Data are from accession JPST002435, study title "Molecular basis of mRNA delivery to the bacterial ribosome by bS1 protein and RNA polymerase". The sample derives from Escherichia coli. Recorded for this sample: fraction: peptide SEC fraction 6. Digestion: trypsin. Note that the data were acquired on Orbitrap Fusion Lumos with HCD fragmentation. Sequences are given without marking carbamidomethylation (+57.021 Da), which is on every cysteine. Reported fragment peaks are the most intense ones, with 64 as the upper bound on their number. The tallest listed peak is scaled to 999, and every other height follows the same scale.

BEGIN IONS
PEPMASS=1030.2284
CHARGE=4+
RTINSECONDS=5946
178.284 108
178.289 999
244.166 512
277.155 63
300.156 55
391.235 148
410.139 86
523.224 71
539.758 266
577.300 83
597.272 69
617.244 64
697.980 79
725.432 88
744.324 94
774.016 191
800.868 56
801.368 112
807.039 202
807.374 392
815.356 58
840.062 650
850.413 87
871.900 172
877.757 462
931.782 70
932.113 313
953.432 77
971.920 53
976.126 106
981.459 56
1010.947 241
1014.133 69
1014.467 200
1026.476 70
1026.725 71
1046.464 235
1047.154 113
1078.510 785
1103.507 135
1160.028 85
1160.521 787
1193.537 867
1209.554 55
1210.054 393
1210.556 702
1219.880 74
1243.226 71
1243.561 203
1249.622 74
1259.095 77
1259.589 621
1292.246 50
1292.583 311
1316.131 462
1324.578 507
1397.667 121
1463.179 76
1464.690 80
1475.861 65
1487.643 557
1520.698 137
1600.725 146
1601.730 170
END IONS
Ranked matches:
* TYLN[Deamidated]GDHVTHPDFMLYDALDVVLYMDPMCLDAFPK (70%)
Explained peaks:
1193.537 → y10+
1160.521 → b20++
1078.510 → y9+
1210.556 → b21++ M+1
840.062 → b22+++
1259.589 → b22++
1487.643 → y12+
244.166 → y2+
1324.578 → y11+
877.757 → b23+++
1316.131 → b23++
1210.054 → b21++
807.374 → b21+++ M+1
932.113 → b24+++
539.758 → y9++
1010.947 → b17++
1046.464 → b18++
1243.561 → b32+++ M+1
807.039 → b21+++
1014.467 → b26+++ M+1
774.016 → b20+++
871.900 → b15++
1601.730 → y13+ M+1
391.235 → y3+
1600.725 → y13+
1520.698 → b26++
1397.667 → b24++
744.324 → y12++
850.413 → y7+
410.139 → internal YMD
577.300 → y5+
697.980 → b18+++
953.432 → b16++
1463.179 → b25++
523.224 → internal MLYD
1243.226 → b32+++
597.272 → y10++
1014.133 → b26+++
617.244 → internal PMCLD
277.155 → internal YL
815.356 → b14++
800.868 → y13++
981.459 → y8+
300.156 → internal DAL
1292.246 → b33+++